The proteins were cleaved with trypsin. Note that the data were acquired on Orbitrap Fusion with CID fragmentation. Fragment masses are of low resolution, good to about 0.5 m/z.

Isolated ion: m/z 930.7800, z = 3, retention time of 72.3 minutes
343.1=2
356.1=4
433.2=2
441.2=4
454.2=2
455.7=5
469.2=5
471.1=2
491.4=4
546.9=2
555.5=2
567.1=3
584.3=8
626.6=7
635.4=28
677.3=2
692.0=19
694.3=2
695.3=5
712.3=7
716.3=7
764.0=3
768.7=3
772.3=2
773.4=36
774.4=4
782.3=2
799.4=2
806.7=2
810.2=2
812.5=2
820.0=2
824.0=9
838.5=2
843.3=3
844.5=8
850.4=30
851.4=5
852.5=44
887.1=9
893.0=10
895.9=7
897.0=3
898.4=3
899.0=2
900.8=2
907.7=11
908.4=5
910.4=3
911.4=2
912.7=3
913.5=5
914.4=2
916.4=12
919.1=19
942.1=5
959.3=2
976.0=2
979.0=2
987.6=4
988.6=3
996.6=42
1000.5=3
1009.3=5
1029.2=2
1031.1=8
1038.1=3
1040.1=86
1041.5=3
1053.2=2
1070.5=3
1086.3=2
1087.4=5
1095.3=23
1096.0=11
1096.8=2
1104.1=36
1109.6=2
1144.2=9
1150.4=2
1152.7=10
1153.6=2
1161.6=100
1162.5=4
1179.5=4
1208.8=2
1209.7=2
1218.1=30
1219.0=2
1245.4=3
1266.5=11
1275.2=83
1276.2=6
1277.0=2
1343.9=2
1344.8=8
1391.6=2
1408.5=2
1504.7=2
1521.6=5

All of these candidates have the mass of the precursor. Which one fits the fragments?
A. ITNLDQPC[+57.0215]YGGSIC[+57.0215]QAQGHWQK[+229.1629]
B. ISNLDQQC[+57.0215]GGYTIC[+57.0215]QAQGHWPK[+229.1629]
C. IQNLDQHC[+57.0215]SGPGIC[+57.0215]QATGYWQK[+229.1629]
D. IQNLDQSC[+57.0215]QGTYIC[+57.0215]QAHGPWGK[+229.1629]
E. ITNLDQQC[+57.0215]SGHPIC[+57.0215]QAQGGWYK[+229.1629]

D, IQNLDQSC[+57.0215]QGTYIC[+57.0215]QAHGPWGK[+229.1629]. The b and y ion matches total 6 for A, 5 for B, 15 for C, 34 for D and 8 for E.

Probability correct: 99%
Matched peaks: 433.2: y2, 716.3: y4, 773.4: y5, 910.4: y6, 1109.6: y8, 635.4: y9 2+, 692.0: y10 2+, 824.0: y12 2+, 852.5: y13 2+, 916.4: y14 2+, 996.6: y15 2+, 1040.1: y16 2+, 1104.1: y17 2+, 1161.6: y18 2+, 1218.1: y19 2+, 1275.2: y20 2+, 850.4: y20 3+, 893.0: y21 3+, 356.1: b3, 469.2: b4, 584.3: b5, 712.3: b6, 799.4: b7, 959.3: b8, 1087.4: b9, 1521.6: b13, 1038.1: b18 2+, 1179.5: b20 2+, 907.7: y14-H2O 2+, 1152.7: y18-H2O 2+, 695.3: b6-NH3, 782.3: b7-NH3, 1070.5: b9-NH3, 1095.3: y17-H2O 2+ or y17-NH3 2+, 1266.5: y20-H2O 2+ or y20-NH3 2+, 774.4: y5 M+1, 911.4: y6 M+1